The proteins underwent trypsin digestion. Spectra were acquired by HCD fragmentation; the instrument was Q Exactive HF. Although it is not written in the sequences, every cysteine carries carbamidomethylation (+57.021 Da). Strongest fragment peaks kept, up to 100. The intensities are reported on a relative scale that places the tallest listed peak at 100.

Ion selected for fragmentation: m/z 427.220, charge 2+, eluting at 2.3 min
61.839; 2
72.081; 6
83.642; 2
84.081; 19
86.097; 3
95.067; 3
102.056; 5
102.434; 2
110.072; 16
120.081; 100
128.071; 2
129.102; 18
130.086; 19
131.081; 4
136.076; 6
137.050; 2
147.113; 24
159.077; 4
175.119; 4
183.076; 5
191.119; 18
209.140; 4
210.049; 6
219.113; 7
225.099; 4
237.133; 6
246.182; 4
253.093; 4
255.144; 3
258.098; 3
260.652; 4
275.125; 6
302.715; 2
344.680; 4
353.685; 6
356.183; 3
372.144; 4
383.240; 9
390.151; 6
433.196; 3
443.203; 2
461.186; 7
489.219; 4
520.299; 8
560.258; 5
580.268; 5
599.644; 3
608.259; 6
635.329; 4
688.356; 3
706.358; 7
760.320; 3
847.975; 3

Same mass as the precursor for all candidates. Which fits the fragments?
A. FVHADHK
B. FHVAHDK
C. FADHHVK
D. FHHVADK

C - FADHHVK. For the b and y ions, the match counts are 3 for A, 3 for B, 10 for C and 3 for D.

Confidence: secure
What each peak is: 72.081 immonium V, 84.081 immonium K-NH3, 110.072 immonium H, 120.081 immonium F, 129.102 y1-H2O, 130.086 y1-NH3, 147.113 y1, 191.119 a2, 209.140 int(HV-CO), 219.113 b2, 225.099 int(DH-CO), 237.133 int(HV), 246.182 y2, 253.093 int(DH), 260.652 y4 2+, 275.125 int(HH), 344.680 y6-H2O 2+, 353.685 y6 2+, 383.240 y3, 390.151 int(DHH), 461.186 int(ADHH), 489.219 int(DHHV), 520.299 y4, 608.259 b5, 635.329 y5, 688.356 y6-H2O, 706.358 y6